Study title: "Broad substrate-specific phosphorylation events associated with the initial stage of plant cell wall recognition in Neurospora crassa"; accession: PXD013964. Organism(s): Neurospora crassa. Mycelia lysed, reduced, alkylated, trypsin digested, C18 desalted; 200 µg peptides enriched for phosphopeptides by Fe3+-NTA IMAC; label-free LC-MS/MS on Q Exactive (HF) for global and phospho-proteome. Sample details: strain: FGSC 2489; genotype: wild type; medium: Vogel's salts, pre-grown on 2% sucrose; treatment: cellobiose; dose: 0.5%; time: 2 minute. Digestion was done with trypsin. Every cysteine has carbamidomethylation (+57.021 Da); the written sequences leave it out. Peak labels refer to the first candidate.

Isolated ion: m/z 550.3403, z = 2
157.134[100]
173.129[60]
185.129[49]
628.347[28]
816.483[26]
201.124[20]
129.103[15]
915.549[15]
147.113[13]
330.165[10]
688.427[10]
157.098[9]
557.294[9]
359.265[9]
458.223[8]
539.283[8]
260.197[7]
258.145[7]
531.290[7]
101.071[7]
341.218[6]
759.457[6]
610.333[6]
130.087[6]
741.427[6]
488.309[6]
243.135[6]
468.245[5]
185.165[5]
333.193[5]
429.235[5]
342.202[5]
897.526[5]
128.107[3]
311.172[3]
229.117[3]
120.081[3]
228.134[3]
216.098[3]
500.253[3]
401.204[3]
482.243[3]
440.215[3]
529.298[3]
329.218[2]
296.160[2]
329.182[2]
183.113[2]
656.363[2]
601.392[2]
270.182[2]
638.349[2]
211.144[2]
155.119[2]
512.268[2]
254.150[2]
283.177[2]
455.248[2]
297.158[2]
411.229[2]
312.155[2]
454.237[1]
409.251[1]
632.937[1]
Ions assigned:
mz,ion
147.113,y1 +K
260.197,y2 +I
359.265,y3 +V
488.309,y4 +E
601.392,y5 +L
688.427,y6 +S
759.457,y7 +A
816.483,y8 +G
915.549,y9 +V
185.129,b2 +AI
341.218,b4 +VG
129.103,y1-18
130.087,y1-17
157.134,a2
157.098,int VG
173.129,int SL-28
183.113,int SL-18
201.124,int SL
216.098,int GAS
228.134,int VGA
229.117,int EV
243.135,int LE
270.182,int IVG
312.155,int SLE-18
329.182,int GASL
330.165,int SLE
342.202,int LEV
401.204,int ASLE
429.235,int SLEV
Leading candidate: AIVGASLEVIK, 99%
Formula: C50H90N12O15
Theoretical neutral mass: 1098.6649 Da
Cleavages seen: 9 of 10
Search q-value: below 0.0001
Protein's organism: Neurospora crassa
Measured neutral mass: 1098.666 Da